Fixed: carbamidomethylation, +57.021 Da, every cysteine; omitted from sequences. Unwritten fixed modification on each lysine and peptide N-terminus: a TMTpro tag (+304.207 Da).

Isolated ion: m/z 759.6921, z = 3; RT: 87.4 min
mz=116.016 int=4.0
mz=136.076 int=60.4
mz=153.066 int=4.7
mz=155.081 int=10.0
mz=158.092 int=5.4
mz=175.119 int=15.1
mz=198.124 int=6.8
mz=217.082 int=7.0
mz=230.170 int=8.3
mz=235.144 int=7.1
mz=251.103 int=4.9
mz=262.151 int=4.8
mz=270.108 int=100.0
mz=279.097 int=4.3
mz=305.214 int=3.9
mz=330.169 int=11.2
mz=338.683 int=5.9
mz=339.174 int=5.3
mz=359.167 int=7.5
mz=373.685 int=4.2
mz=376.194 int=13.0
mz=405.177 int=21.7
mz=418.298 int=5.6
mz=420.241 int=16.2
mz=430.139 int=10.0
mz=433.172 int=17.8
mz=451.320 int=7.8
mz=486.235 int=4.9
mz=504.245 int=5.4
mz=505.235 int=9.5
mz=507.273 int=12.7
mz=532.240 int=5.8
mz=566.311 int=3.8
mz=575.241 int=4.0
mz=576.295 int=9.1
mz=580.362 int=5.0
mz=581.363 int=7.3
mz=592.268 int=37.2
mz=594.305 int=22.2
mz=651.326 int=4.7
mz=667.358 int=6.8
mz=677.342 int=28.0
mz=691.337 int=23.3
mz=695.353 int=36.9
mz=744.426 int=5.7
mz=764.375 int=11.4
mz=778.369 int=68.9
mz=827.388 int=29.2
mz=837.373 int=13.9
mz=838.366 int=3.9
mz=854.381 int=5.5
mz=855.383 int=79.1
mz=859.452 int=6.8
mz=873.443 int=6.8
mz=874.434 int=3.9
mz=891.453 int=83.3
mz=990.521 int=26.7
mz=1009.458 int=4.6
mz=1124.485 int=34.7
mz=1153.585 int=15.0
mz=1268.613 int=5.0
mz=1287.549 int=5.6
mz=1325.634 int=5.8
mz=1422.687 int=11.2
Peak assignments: 175.12 (y1); 262.15 (y2); 376.19 (y3); 505.24 (y4); 592.27 (y5); 691.34 (y6); 778.37 (y7); 891.45 (y8); 990.52 (y9); 1153.59 (y10); 1268.61 (y11); 1325.63 (y12); 1422.69 (y13); 420.24 (b1); 507.27 (b2); 594.31 (b3); 695.35 (b4); 855.38 (b5); 1009.46 (b7); 1124.49 (b8); 1287.55 (b9); 158.09 (y1-NH3); 359.17 (y3-NH3); 575.24 (y5-NH3); 873.44 (y8-H2O); 874.43 (y8-NH3); 576.30 (b3-H2O); 677.34 (b4-H2O); 837.37 (b5-H2O); 566.31 (a3); 667.36 (a4); 827.39 (a5); 155.08 (internal-PG); 217.08 (internal-SE); 251.10 (internal-DY-CO); 270.11 (internal-PGD); 279.10 (internal-DY); 430.14 (internal-CPGD); 433.17 (internal-PGDY); 532.24 (internal-PGDYV); 136.08 (Y immonium); 305.21 (intact tag)
Best candidate: DSSTCPGDYVLSVSENSR (confident)
Mods: only the fixed ones
Molecular formula: C87[13C]7H150N24[15N]2O37S
Monoisotopic mass: 2276.0551 Da
Share of listed intensity explained: 85%
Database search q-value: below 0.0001
Protein's organism: Homo sapiens

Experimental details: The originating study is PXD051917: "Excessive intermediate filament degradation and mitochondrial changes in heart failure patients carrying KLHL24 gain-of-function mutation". The sample under study is from Homo sapiens. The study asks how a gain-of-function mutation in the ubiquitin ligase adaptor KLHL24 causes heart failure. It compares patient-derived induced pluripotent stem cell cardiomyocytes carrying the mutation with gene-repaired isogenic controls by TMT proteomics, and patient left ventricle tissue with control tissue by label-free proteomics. The protein sample was treated with trypsin for digestion. Fragmentation: HCD; instrument: Orbitrap Exploris 480.